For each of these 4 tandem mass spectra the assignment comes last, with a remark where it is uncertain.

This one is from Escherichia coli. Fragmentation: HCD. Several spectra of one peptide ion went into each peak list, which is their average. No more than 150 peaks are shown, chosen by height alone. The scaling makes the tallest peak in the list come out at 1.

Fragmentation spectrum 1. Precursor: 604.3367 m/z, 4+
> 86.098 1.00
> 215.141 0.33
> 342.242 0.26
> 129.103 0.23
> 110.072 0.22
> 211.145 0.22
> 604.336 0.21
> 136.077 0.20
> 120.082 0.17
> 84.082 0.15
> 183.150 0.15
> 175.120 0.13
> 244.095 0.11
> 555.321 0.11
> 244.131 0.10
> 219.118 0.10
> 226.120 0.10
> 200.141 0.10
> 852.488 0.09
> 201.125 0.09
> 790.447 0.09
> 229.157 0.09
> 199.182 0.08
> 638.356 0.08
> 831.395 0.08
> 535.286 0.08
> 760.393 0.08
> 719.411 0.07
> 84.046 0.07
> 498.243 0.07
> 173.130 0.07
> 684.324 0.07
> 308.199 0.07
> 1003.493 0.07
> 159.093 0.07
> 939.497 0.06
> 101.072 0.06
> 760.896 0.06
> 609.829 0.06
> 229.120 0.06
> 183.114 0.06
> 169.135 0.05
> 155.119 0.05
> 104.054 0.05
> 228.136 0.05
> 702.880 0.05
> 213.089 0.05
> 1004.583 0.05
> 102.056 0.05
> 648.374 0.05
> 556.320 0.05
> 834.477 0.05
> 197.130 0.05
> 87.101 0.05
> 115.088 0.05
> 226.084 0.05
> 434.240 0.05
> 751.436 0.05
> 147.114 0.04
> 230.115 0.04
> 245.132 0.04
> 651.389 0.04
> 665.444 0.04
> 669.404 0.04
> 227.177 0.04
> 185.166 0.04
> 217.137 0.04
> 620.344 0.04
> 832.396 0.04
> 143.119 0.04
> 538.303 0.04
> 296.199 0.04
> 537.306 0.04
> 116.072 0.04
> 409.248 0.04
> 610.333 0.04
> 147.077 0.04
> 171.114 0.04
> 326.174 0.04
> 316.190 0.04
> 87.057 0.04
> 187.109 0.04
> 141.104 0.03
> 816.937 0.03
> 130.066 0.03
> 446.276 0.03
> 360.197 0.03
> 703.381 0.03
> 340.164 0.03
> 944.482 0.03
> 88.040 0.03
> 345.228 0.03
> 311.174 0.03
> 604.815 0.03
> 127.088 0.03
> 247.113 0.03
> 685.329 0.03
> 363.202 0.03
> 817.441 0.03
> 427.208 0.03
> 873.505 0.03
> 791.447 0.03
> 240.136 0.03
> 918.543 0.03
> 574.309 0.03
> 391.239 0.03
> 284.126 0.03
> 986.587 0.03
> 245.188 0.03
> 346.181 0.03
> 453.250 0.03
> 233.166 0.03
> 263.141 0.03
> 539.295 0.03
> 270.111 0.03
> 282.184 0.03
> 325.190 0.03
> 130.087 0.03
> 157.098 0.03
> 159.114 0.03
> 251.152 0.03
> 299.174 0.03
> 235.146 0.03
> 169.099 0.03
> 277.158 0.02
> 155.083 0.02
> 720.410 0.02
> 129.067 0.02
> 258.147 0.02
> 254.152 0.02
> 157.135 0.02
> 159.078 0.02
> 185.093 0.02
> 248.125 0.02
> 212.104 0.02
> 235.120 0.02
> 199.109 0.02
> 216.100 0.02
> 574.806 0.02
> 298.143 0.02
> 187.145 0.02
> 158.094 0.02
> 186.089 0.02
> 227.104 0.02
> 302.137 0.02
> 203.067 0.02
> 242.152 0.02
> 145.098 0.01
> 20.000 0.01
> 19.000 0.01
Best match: EKNLALLLDSVANDKAALTATSR
Probability correct: 0.99
Explained intensity: 32%
Marked peaks:
| m/z | ion |
|---|---|
| 86.098 | imm. L/I |
| 604.336 | prec 4+ |
| 84.082 | imm. K-NH3 |
| 175.120 | y_1 |
| 790.447 | y_8 |
| 535.286 | y_5 |
| 760.393 | y_15 2+ |
| 719.411 | y_7 |
| 84.046 | imm. E-H2O |
| 760.896 | y_15 2+ 13C |
| 609.829 | y_12 2+ |
| 702.880 | y_14 2+ |
| 102.056 | a_1 |
| 648.374 | y_6 |
| 87.101 | imm. L/I 13C |
| 434.240 | y_4 |
| 651.389 | b_6-H2O |
| 669.404 | b_6 |
| 620.344 | y_18 3+ |
| 538.303 | b_5-H2O |
| 610.333 | y_12 2+ 13C |
| 87.057 | imm. N |
| 816.937 | y_16 2+ |
| 703.381 | y_14 2+ 13C |
| 88.040 | imm. D |
| 363.202 | y_3 |
| 817.441 | y_16 2+ 13C |
| 791.447 | y_8 13C |
| 240.136 | b_2-H2O |
| 918.543 | y_9 |
| 574.309 | y_11 2+ |
| 284.126 | internal DSV-H2O |
| 299.174 | internal NLA |
| 720.410 | y_7 13C |
| 258.147 | b_2 |
| 574.806 | y_11 2+ 13C |
| 158.094 | y_1-NH3 |
| 302.137 | internal DSV |

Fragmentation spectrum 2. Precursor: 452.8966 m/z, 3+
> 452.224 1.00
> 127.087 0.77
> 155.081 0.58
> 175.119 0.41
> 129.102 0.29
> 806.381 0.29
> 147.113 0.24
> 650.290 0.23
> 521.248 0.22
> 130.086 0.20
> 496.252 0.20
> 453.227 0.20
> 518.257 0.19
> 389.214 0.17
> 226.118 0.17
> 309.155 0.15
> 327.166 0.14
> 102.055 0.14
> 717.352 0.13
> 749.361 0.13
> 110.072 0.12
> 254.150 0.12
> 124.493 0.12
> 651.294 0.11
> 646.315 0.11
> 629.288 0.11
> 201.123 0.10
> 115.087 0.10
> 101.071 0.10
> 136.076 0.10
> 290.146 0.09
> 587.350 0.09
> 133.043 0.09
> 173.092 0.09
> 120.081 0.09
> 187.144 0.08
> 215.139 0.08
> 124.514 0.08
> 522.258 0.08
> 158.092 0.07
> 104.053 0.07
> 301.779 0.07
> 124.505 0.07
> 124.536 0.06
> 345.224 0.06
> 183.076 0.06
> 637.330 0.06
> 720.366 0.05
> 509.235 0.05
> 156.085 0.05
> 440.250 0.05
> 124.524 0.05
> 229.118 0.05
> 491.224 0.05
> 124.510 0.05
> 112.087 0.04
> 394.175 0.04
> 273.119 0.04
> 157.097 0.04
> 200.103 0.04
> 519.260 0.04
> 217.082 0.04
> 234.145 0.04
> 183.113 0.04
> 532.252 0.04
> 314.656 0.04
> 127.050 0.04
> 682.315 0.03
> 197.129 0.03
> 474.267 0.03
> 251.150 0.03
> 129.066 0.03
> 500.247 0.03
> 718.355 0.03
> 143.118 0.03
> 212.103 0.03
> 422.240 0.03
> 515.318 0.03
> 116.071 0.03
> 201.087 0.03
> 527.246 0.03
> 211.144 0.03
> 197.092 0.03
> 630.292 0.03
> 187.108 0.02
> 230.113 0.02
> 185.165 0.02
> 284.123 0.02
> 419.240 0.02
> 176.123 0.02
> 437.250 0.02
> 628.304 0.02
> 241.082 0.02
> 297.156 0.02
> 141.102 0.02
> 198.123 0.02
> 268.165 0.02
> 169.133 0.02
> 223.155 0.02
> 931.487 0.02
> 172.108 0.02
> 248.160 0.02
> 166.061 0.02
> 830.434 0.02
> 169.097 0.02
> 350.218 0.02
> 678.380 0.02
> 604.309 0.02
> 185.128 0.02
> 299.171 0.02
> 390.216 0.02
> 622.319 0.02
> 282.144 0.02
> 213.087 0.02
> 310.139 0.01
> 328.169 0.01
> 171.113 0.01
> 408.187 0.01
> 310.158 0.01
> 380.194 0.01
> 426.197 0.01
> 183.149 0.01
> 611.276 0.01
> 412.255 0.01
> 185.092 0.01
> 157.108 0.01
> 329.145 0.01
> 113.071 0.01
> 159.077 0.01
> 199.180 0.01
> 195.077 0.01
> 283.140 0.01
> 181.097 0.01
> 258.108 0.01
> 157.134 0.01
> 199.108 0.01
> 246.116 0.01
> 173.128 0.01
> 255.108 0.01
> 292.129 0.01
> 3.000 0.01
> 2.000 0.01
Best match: EAPQTLAQEVDR
Probability correct: 0.99
Explained intensity: 24%
Marked peaks:
| m/z | ion |
|---|---|
| 175.119 | y_1 |
| 518.257 | y_4 |
| 389.214 | y_3 |
| 309.155 | internal PQT-H2O |
| 327.166 | internal PQT |
| 102.055 | a_1 |
| 717.352 | y_6 |
| 646.315 | y_5 |
| 629.288 | y_5-NH3 |
| 101.071 | imm. Q |
| 290.146 | y_2 |
| 173.092 | a_2 |
| 158.092 | y_1-NH3 |
| 183.076 | b_2-H2O |
| 509.235 | b_5-H2O |
| 440.250 | internal PQTL |
| 112.087 | imm. R-NH3 |
| 273.119 | y_2-NH3 |
| 519.260 | y_4 13C |
| 314.656 | y_5-H2O 2+ |
| 500.247 | y_4-H2O |
| 718.355 | y_6 13C |
| 201.087 | b_2 |
| 527.246 | b_5 |
| 630.292 | y_5-NH3 13C |
| 176.123 | y_1 13C |
| 628.304 | y_5-H2O |
| 297.156 | internal APQ |
| 931.487 | y_8 |
| 830.434 | y_7 |
| 390.216 | y_3 13C |
| 622.319 | b_6-H2O |
| 328.169 | internal PQT 13C |
| 408.187 | b_4-H2O |
| 310.158 | internal PQT-H2O 13C |
| 426.197 | b_4 |
| 157.108 | y_1-H2O |
| 329.145 | internal AQE |

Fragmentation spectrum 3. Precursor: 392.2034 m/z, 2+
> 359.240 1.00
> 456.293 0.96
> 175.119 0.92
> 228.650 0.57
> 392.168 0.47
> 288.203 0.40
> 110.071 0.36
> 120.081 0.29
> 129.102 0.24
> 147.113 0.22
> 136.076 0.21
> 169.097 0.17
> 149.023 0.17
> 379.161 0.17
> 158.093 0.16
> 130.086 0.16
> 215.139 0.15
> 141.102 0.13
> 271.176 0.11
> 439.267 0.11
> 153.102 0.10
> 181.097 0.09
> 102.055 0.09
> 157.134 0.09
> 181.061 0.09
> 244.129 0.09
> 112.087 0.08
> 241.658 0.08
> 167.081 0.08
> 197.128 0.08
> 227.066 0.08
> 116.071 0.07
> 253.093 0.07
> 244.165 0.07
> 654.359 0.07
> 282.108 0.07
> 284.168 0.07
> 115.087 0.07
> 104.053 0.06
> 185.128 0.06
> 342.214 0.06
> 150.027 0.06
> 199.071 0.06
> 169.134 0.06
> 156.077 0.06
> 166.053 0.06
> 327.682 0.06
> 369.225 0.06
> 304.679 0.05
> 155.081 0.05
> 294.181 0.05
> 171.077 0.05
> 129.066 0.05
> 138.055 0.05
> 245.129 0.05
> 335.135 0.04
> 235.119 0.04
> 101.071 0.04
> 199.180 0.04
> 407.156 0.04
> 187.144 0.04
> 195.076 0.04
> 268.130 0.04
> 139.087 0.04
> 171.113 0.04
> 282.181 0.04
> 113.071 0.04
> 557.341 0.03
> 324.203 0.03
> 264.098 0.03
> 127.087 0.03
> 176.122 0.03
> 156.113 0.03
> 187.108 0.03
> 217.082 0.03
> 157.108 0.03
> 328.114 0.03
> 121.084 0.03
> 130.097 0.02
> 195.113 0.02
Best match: E[Glu->pyro-Glu]DTPAIR
Probability correct: 0.99
Explained intensity: 52%
Marked peaks:
| m/z | ion |
|---|---|
| 359.240 | y_3 |
| 456.293 | y_4 |
| 175.119 | y_1 |
| 228.650 | y_4 2+ |
| 288.203 | y_2 |
| 169.097 | internal PA |
| 158.093 | y_1-NH3 |
| 141.102 | internal PA-CO |
| 271.176 | y_2-NH3 |
| 439.267 | y_4-NH3 |
| 157.134 | internal AI-CO |
| 112.087 | imm. R-NH3 |
| 227.066 | b_2 |
| 654.359 | y_6-H2O |
| 185.128 | internal AI |
| 342.214 | y_3-NH3 |
| 199.071 | a_2 |
| 327.682 | y_6-H2O 2+ |
| 407.156 | b_4-H2O |
| 282.181 | internal PAI |
| 557.341 | y_5 |
| 176.122 | y_1 13C |
| 217.082 | internal DT |
| 157.108 | y_1-H2O |
| 328.114 | b_3 |

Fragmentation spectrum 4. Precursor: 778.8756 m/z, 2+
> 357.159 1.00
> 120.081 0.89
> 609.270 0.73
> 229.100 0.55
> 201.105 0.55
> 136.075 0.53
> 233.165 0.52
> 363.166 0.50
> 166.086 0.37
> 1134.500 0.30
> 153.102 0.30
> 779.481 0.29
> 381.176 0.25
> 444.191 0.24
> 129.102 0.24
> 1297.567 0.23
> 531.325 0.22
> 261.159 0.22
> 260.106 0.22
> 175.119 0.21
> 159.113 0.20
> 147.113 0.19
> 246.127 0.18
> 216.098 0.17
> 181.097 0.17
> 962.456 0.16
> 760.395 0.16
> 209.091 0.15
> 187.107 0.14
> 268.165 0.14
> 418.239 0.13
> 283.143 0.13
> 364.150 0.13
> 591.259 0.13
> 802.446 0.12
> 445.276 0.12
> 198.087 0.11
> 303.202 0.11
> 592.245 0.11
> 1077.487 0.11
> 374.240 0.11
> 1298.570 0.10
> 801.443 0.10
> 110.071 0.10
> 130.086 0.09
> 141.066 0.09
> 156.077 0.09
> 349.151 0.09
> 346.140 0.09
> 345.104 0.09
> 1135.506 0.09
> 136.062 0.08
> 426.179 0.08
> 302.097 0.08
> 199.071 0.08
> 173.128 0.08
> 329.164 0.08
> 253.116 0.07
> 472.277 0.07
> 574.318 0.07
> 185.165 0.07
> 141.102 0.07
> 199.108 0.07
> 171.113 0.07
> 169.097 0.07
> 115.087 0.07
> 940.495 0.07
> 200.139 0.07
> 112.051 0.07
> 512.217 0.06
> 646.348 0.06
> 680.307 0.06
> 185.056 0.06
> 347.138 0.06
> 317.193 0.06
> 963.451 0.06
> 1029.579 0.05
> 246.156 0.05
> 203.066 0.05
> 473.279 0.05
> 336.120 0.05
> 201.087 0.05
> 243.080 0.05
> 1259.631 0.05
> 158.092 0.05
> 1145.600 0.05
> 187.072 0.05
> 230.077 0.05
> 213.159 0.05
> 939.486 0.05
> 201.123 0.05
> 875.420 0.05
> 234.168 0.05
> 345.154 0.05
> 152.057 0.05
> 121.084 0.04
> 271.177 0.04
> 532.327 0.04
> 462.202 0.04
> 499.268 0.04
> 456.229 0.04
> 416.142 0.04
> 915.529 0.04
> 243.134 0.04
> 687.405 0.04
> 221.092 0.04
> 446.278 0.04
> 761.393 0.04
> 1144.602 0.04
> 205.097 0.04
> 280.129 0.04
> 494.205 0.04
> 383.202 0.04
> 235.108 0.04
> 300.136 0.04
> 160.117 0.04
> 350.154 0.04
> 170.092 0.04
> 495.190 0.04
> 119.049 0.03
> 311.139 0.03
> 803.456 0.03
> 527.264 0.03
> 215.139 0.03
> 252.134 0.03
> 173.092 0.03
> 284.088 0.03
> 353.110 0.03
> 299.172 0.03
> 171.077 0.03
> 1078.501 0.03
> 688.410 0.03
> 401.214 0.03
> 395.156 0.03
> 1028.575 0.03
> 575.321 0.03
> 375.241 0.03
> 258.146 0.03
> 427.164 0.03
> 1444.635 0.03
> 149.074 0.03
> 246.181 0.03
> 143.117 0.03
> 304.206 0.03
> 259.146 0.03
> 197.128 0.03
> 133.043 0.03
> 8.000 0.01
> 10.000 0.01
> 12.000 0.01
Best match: EPAN[Deamidated]DNIN[Deamidated]LEAAGVK
Probability correct: 0.65
Alternatives: EPANDN[Deamidated]IN[Deamidated]LEAAGVK (0.20); EPAN[Deamidated]DN[Deamidated]INLEAAGVK (0.05)
The fragments leave the site open.
Marked peaks under the best match:
| m/z | ion |
|---|---|
| 129.102 | y_1-H2O |
| 147.113 | y_1 |
| 209.091 | b_2-H2O |
| 802.446 | y_8 |
| 445.276 | y_5 |
| 303.202 | y_3 |
| 374.240 | y_4 |
| 130.086 | y_1-NH3 |
| 574.318 | y_6 |
| 199.108 | a_2 |
| 1029.579 | y_10 |
| 1259.631 | y_12 |
| 1145.600 | y_11 13C |
| 915.529 | y_9 |
| 687.405 | y_7 |
| 446.278 | y_5 13C |
| 1144.602 | y_11 |
| 280.129 | b_3-H2O |
| 803.456 | y_8 13C |
| 688.410 | y_7 13C |
| 395.156 | b_4-H2O |
| 575.321 | y_6 13C |
| 375.241 | y_4 13C |
| 246.181 | y_2 |
| 304.206 | y_3 13C |